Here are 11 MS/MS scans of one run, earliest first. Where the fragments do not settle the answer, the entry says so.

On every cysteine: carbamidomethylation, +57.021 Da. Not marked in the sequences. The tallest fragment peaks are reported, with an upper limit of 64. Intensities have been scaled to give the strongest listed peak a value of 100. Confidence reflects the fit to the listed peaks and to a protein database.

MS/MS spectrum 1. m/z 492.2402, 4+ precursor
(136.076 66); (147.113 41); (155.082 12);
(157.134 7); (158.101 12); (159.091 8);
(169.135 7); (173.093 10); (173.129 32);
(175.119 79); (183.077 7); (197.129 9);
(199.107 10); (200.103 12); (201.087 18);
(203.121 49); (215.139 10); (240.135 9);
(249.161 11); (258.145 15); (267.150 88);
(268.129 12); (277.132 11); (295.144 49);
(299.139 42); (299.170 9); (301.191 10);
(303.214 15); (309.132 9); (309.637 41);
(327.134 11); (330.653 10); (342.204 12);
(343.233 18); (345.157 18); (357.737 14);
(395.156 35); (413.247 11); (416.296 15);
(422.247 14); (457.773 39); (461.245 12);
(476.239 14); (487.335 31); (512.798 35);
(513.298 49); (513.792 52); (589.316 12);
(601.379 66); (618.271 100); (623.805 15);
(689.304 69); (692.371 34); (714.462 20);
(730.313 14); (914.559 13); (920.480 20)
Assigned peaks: {"175.119": "y1", "303.214": "y2", "416.296": "y3", "487.335": "y4", "601.379": "y5", "301.191": "y5++", "714.462": "y6", "357.737": "y6++", "914.559": "y8", "457.773": "y8++", "413.247": "y7-H2O++", "512.798": "y9-H2O++", "513.298": "y9-NH3++", "476.239": "precursor-CH4SO++++", "299.170": "internal LNA"}
Likeliest peptide: M[+15.9949]KEEM[+15.9949]DGAQAELNALKR (confidence 90%)

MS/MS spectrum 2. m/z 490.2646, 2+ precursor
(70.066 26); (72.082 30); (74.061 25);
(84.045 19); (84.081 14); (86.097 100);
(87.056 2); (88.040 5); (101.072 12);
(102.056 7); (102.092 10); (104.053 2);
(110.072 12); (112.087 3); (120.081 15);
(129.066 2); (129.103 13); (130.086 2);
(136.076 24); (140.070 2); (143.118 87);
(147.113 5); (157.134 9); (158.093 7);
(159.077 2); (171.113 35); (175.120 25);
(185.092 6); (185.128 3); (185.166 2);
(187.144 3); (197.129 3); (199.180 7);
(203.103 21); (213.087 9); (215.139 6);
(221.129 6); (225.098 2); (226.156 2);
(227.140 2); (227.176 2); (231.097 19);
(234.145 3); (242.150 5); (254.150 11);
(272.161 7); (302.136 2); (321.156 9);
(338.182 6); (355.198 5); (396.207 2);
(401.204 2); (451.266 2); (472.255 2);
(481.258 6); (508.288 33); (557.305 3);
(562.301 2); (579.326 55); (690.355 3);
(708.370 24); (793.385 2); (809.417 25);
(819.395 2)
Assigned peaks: {"175.120": "y1", "338.182": "y2", "451.266": "y3", "508.288": "y4", "579.326": "y5", "708.370": "y6", "809.417": "y7", "171.113": "b2", "272.161": "b3", "401.204": "b4", "158.093": "y1-NH3", "321.156": "y2-NH3", "562.301": "y5-NH3", "690.355": "y6-H2O", "396.207": "y7-H2O++", "254.150": "b3-H2O", "143.118": "a2", "481.258": "precursor-H2O++", "101.072": "internal AG-CO", "129.066": "internal AG", "187.144": "internal LT-CO", "197.129": "internal LT-H2O", "203.103": "internal TE-CO", "213.087": "internal TE-H2O", "215.139": "internal LT", "231.097": "internal TE", "242.150": "internal AGL", "302.136": "internal TEA", "74.061": "imm(T)", "84.045": "imm(E-H2O)", "86.097": "imm(L/I)", "102.056": "imm(E)", "112.087": "imm(R-NH3)", "136.076": "imm(Y)"}
Likeliest peptide: GLTEAGLYR (confidence 99%)

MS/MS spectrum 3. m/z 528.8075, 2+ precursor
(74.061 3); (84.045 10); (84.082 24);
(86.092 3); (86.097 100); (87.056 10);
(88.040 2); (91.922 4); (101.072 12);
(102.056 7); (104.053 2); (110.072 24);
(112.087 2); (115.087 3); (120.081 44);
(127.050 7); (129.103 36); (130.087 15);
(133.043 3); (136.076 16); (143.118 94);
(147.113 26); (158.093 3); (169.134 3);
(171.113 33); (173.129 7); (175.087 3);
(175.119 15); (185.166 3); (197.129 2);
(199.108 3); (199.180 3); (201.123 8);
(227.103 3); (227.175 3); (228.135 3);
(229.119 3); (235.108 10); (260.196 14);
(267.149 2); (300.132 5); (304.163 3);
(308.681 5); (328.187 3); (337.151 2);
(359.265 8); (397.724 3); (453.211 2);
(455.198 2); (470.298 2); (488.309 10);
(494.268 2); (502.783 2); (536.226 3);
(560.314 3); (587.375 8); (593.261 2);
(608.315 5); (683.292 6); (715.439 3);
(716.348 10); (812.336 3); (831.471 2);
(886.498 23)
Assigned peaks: {"147.113": "y1", "260.196": "y2", "359.265": "y3", "488.309": "y4", "587.375": "y5", "715.439": "y6", "886.498": "y8", "171.113": "b2", "228.135": "b3", "129.103": "y1-H2O", "130.087": "y1-NH3", "470.298": "y4-H2O", "453.211": "b5-NH3", "143.118": "a2", "201.123": "internal VE-CO", "229.119": "internal VE", "300.132": "internal GNQ", "328.187": "internal VEV", "84.045": "imm(E-H2O)", "84.082": "imm(K-NH3)", "86.097": "imm(L/I)", "87.056": "imm(N)", "101.072": "imm(Q)", "102.056": "imm(E)"}
Likeliest peptide: GLGNQVEVLK (confidence 99%)

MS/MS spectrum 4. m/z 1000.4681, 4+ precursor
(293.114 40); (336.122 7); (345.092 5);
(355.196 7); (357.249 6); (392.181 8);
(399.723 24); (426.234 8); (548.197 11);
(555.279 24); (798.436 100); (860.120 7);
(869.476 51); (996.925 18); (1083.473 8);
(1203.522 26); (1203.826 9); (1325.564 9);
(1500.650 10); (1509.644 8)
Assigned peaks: {"798.436": "y7", "399.723": "y7++", "869.476": "y8", "293.114": "b2", "392.181": "b3", "1083.473": "b9", "1325.564": "b11", "355.196": "y3-H2O", "426.234": "y8-H2O++", "555.279": "internal PTVQE"}
Likeliest peptide: YEVSKSEMENQEQIEESKEQESSSGGSLAPTVQEPK (confidence 60%)

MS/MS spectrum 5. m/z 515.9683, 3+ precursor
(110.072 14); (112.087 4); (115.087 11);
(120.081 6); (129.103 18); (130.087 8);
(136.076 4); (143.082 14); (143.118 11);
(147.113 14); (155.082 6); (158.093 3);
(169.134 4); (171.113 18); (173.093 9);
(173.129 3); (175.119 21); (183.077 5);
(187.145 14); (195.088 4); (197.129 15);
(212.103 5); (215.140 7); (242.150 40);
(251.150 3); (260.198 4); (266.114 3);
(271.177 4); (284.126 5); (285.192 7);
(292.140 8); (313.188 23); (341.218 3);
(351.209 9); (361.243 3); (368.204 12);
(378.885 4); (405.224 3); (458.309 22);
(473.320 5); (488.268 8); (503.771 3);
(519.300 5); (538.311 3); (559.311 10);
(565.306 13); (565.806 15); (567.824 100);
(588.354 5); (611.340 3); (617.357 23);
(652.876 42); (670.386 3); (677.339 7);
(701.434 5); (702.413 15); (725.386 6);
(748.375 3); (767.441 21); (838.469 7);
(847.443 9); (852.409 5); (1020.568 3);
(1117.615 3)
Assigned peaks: {"175.119": "y1", "458.309": "y4", "670.386": "y6", "767.441": "y7", "519.300": "y9++", "567.824": "y10++", "617.357": "y11++", "652.876": "y12++", "702.413": "y13++", "143.082": "b2", "242.150": "b3", "313.188": "b4", "158.093": "y1-NH3", "271.177": "y2-NH3", "1020.568": "y9-NH3", "1117.615": "y10-NH3", "559.311": "y10-NH3++", "115.087": "a2", "285.192": "a4", "143.118": "internal AV-CO", "169.134": "internal VP-CO", "171.113": "internal AV", "197.129": "internal VP", "212.103": "internal PN", "284.126": "internal PDA", "341.218": "internal AVAV", "368.204": "internal PNR", "677.339": "internal PNRPPD", "112.087": "imm(R-NH3)"}
Likeliest peptide: AAVAVPNRPPDAVLR (confidence 99%)

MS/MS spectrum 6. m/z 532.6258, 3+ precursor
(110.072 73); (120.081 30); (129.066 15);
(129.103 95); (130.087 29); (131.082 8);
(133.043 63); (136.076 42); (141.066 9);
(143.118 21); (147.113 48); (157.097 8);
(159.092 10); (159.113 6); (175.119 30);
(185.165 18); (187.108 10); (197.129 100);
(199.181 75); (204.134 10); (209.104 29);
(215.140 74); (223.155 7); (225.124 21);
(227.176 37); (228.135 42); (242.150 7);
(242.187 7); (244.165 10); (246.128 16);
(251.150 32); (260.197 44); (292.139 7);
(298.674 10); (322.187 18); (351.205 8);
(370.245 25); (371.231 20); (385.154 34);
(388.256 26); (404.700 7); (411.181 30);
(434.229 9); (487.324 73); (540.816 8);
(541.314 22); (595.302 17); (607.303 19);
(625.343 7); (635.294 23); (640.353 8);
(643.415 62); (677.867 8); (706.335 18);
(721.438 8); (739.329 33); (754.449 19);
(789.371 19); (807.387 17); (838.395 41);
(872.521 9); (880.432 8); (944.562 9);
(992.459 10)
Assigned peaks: {"147.113": "y1", "260.197": "y2", "388.256": "y3", "487.324": "y4", "244.165": "y4++", "643.415": "y6", "872.521": "y8", "540.816": "y10++", "129.103": "y1-H2O", "130.087": "y1-NH3", "242.187": "y2-H2O", "370.245": "y3-H2O", "371.231": "y3-NH3", "754.449": "y7-NH3", "225.124": "b2-H2O", "385.154": "b3-H2O", "635.294": "b5-H2O", "706.335": "b6-H2O", "807.387": "b7-H2O", "992.459": "b9-H2O", "215.140": "a2", "322.187": "internal LHA", "411.181": "internal CLH", "110.072": "imm(H)", "133.043": "imm(C(cam))"}
Likeliest peptide: ELCLHATQGVVQLK (confidence 99%)

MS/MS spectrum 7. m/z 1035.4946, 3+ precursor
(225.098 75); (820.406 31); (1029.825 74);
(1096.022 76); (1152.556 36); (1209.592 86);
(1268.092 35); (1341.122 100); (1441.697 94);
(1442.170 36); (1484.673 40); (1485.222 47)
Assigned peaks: {"1096.022": "y18++", "1152.556": "y19++", "1209.592": "y20++", "225.098": "b2", "1029.825": "precursor-NH3+++"}
Likeliest peptide: HSTVFDNLPNPEDRKNYELLCGDNTR (confidence 60%)

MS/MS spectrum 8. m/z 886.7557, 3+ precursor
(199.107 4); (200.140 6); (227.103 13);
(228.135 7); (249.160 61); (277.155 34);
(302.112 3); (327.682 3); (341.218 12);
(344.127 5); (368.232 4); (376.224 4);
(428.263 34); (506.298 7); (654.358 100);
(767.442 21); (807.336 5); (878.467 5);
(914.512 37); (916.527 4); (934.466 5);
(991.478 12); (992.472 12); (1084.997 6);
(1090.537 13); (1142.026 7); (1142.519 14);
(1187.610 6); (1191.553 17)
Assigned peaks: {"428.263": "y4", "654.358": "y6", "327.682": "y6++", "767.442": "y7", "914.512": "y8", "991.478": "y17++", "1142.026": "y20++", "1191.553": "y21++", "277.155": "b2", "376.224": "b3", "807.336": "b14-H2O++", "249.160": "a2", "199.107": "internal PE-CO", "227.103": "internal PE", "1142.519": "y20++ 13C"}
Likeliest peptide: YIVDADDRSGEYSCIFLPEPVGR (confidence 90%)

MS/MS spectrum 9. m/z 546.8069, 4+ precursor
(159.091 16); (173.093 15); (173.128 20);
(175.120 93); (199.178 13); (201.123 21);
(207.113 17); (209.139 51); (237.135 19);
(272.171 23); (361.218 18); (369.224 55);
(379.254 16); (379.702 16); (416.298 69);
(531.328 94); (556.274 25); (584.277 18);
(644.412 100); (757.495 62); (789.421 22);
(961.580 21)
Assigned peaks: {"175.120": "y1", "416.298": "y3", "531.328": "y4", "644.412": "y5", "757.495": "y6", "379.254": "y6++", "961.580": "y8", "237.135": "b2", "209.139": "a2"}
Likeliest peptide: HVGNKTECALLGFLLDLKR (confidence 90%)

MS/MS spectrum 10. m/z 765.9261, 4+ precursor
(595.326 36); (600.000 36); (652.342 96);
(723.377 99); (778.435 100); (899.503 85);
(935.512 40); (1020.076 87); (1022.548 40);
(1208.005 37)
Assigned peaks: {"595.326": "y5", "652.342": "y6", "723.377": "y7", "1022.548": "y9", "778.435": "b14++", "899.503": "b16++", "600.000": "b16+++", "1020.076": "b19++"}
Likeliest peptide: SRPLPVHVREEGVVLEAVAWLAGGTVYR (confidence 60%)

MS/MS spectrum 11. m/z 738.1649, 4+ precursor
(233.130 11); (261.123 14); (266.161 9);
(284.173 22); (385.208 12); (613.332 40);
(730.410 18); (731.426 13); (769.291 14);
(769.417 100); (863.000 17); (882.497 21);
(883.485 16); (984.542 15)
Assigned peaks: {"284.173": "y2", "613.332": "y5", "769.417": "y7", "385.208": "y7++", "882.497": "y8", "261.123": "b2", "730.410": "b7", "863.000": "b15++", "266.161": "y2-H2O", "233.130": "a2"}
Likeliest peptide: YPLSGLVLPTLRDWIQNTLGVSLEHK (confidence 90%)

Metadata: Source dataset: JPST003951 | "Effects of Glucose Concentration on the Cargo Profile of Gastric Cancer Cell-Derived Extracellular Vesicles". Origin (species): Mus musculus. The study asks how glucose availability shapes the cargo of extracellular vesicles released by gastric cancer cells. GAN-KP mouse gastric cancer cells were cultured in normal glucose, high glucose or long-term high glucose (a model of chronic diabetes), and EVs from the conditioned media were profiled by proteomics and transcriptomics. Sample conditions: strain: GAN-KP gastric cancer cells; material: extracellular vesicles from conditioned medium. Protein cleavage by trypsin. The experiment used Q Exactive as its mass spectrometer.